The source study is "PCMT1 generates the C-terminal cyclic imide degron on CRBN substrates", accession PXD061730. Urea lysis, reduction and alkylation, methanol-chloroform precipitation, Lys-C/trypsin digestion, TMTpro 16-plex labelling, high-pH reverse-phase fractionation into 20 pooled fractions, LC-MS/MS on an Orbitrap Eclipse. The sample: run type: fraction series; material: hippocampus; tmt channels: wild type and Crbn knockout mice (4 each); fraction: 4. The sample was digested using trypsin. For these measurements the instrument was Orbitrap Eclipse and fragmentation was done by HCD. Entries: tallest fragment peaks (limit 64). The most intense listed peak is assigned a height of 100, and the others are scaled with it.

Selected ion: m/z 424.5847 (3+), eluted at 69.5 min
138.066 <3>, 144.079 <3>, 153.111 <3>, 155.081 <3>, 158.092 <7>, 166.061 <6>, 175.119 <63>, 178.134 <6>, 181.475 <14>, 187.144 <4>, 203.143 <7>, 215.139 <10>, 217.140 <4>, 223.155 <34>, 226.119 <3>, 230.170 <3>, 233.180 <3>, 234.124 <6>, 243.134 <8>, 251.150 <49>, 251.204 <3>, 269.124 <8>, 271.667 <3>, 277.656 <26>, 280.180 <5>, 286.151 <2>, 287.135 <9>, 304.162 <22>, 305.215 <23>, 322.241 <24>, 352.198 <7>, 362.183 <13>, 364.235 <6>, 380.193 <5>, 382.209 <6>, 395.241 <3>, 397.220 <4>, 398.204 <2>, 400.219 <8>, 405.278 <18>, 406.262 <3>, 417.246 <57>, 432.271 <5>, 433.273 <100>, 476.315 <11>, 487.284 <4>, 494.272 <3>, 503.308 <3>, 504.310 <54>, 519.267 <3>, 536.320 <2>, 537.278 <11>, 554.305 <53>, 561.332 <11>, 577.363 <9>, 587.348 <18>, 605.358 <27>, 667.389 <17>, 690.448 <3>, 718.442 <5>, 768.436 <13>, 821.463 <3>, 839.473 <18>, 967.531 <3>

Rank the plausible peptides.
1. [TMTpro]-QATLHLER 0.99

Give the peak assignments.
y1 at 175.12 | y2 at 304.16 | y3 at 417.25 | y4 at 554.31 | y4^2 at 277.66 | y5 at 667.39 | y6 at 768.44 | y7 at 839.47 | b1 at 433.27 | b2 at 504.31 | b3 at 605.36 | b4 at 718.44 | y1-17 at 158.09 | y2-18 at 286.15 | y2-17 at 287.14 | y3-17 at 400.22 | y4-17 at 537.28 | y7-18 at 821.46 | b2-17 at 487.28 | b3-18 at 587.35 | a1 at 405.28 | a2 at 476.32 | a3 at 577.36 | a4 at 690.45 | TL-28 internal at 187.14 | TL internal at 215.14 | LH-28 internal at 223.16 | LE internal at 243.13 | LH internal at 251.15 | TLH internal at 352.20 | HLE-18 internal at 362.18 | LHL internal at 364.24 | HLE internal at 380.19 | whole tag at 305.22

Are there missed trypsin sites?
There are none.